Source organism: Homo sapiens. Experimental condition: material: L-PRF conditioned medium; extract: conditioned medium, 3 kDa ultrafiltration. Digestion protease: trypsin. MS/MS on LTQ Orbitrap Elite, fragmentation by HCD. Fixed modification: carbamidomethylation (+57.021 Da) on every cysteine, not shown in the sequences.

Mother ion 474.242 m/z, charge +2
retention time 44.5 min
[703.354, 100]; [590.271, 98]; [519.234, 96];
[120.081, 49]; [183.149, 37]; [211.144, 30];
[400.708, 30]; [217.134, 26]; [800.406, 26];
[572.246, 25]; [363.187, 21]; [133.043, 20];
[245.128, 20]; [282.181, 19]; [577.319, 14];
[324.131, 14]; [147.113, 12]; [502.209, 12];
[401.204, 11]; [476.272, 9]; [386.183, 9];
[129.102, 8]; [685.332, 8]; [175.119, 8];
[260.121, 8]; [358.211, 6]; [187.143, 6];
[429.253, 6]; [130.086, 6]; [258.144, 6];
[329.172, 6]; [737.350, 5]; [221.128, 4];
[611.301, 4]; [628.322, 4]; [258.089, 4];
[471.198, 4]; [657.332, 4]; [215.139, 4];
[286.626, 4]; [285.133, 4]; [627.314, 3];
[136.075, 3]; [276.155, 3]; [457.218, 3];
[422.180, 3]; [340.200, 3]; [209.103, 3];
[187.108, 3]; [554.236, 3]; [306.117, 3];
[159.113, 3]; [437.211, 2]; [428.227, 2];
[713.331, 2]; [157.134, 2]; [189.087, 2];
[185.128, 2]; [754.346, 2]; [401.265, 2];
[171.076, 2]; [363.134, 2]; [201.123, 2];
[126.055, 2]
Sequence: FPLAPCSR
Assignment confidence: confident, 99%
Modified residues: only the fixed ones
Elemental formula: C42H66N12O11S
Calculated mass: 946.4695 Da
Cleavage: one end was not made by the enzyme
Stretches of unproven order: C6-S7
Peak annotations: 120.081 (F immonium), 133.043 (C(cam) immonium), 157.134 (int LA-CO), 175.119 (y1), 183.149 (int PL-CO), 185.128 (int LA), 211.144 (int PL), 217.134 (a2), 245.128 (b2), 258.089 (int PC), 260.121 (y4 2+), 282.181 (int PLA), 340.200 (b3-H2O), 358.211 (b3), 400.708 (y7 2+), 422.180 (y3), 429.253 (b4), 502.209 (y4-NH3), 519.234 (y4), 590.271 (y5), 703.354 (y6), 800.406 (y7)